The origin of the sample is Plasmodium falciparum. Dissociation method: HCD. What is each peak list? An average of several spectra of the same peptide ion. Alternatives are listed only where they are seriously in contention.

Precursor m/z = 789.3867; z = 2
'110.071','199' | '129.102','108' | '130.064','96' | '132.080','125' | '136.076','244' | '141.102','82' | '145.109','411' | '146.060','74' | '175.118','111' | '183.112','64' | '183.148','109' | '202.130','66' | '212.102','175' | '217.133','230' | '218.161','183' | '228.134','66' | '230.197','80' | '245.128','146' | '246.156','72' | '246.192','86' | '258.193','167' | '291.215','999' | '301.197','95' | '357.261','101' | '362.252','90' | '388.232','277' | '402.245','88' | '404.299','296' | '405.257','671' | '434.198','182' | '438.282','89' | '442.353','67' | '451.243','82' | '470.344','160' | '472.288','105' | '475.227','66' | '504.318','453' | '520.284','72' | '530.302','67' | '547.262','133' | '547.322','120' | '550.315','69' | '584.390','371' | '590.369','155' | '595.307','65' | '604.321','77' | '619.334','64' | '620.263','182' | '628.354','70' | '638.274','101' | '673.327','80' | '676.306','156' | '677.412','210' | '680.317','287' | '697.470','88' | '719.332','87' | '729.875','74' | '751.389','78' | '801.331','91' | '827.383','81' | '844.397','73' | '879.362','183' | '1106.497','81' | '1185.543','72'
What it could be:
1. (+144.10)-TFPNFFC(+57.02)DNK(+144.10): 0.99
Modified residues: an iTRAQ 4-plex tag on the N-terminus, carbamidomethylation on C7 and an iTRAQ 4-plex tag on K10
Calculated mass: 1576.7588 Da
Share of listed intensity explained: 33%
Backbone bonds with an ion: 8 of 9
Residues whose order the peaks leave open: P3-N4
Annotation: [(291.22, "y(1)"), (405.26, "y(2)"), (145.11, "intact tag"), (680.32, "y(4)"), (388.23, "y(2)-NH3"), (218.16, "a(1)"), (827.38, "y(5)"), (751.39, "b(5)"), (604.32, "b(4)"), (246.16, "b(1)"), (520.28, "y(3)"), (1185.54, "y(8)")]